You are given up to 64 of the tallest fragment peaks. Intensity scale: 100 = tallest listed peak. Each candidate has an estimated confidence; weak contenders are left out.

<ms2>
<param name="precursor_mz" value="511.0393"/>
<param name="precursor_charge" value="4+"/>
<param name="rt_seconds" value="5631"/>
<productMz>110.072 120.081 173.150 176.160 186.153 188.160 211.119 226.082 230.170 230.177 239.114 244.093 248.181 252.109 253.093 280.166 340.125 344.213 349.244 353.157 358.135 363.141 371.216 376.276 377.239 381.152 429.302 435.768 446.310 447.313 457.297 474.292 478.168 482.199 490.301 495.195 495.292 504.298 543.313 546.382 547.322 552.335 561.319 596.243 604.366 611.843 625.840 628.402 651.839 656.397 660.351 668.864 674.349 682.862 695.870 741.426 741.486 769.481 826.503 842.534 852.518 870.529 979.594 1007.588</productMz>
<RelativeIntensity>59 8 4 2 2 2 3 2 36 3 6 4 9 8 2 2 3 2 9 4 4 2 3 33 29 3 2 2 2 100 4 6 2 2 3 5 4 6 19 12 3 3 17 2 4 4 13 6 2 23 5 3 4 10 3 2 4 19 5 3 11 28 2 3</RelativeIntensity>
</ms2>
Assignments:
mz,ion
110.072,imm(H)
120.081,imm(F)
211.119,internal TH-CO
226.082,internal NE-H2O
230.170,cleaved tag
239.114,internal TH
244.093,internal NE
252.109,internal HN
280.166,internal PS(-18.01)L
340.125,internal NEN-H2O
349.244,a1
353.157,internal THN
358.135,internal NEN
363.141,internal HNE-H2O
376.276,y1
377.239,b1
381.152,internal HNE
429.302,y2-H2O
447.313,y2
474.292,b2
482.199,internal THNE
495.195,internal HNEN
495.292,b7-H2O++
504.298,b7++
543.313,b3
546.382,y3
561.319,b8++
625.840,b9++
628.402,a4
656.397,b4
674.349,b10-NH3++
682.862,b10++
741.486,a5
769.481,b5
842.534,a6
852.518,b6-H2O
870.529,b6
979.594,a7
1007.588,b7
Peptide: (+229.16)-FPS(-18.01)LLTHNENMVAK(+229.16) (confidence 90%)
Chemical formula: C87[13C]8H151N21[15N]2O24S
Mass error: +2.4 ppm
Explained intensity: 87%
Protein: Large ribosomal subunit protein uL1 (RPL10A, P62906)
Residues: 134-147
Taxon: Homo sapiens
Observed mass: 2040.128 Da

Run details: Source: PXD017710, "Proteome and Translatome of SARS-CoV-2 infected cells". Sample: Homo sapiens. The sample: run type: fraction series; material: cells; fraction: 8. The digest was prepared with trypsin. Precursors were fragmented using HCD; instrument: Q Exactive HF.